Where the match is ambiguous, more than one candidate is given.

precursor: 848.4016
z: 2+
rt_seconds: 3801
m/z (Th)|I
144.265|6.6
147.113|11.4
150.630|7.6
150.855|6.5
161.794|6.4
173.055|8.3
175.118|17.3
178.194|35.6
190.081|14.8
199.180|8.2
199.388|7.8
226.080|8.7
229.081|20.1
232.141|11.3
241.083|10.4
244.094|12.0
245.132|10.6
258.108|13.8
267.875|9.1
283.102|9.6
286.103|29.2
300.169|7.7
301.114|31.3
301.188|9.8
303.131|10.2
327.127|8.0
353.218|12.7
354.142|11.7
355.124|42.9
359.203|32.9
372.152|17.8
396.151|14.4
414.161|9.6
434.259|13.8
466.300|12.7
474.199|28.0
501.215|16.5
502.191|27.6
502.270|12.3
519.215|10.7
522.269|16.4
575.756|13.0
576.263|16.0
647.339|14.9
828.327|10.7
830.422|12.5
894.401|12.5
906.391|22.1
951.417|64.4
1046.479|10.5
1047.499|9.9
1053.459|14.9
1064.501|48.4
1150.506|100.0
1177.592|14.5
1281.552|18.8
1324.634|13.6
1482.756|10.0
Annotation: 147.11 is y1+, 647.34 is y6+, 894.40 is y8+, 951.42 is y9+, 1064.50 is y10+, 1177.59 is y11+, 1324.63 is y12+, 258.11 is b2+, 372.15 is b3+, 519.22 is b4+, 1046.48 is y10-H2O+, 241.08 is b2-NH3+, 354.14 is b3-H2O+, 355.12 is b3-NH3+, 501.22 is b4-H2O+, 502.19 is b4-NH3+
Rank 1: QENFILGSC(+57.02)GTDQVK
Certainty: 99%
Also possible: none close
Theoretical neutral mass: 1694.7934 Da
Precursor error: -2.8 ppm
Matched intensity: 34%
From protein: Protein rogdi homolog (ROGDI, Q9GZN7)
Protein positions: 58-72
Neutral mass: 1694.789 Da
Order taken from the database: Q1-E2, S8-C9, G10-V14

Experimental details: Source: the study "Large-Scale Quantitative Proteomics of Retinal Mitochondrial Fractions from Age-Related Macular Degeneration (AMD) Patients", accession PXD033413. The analysed material came from Homo sapiens. Experimental condition: material: retinal pigment epithelium, organelle-enriched fraction; clinical group: no AMD (Minnesota Grading System stage 1). The peptides result from digestion with trypsin. Instrument for these spectra: Orbitrap Fusion Lumos.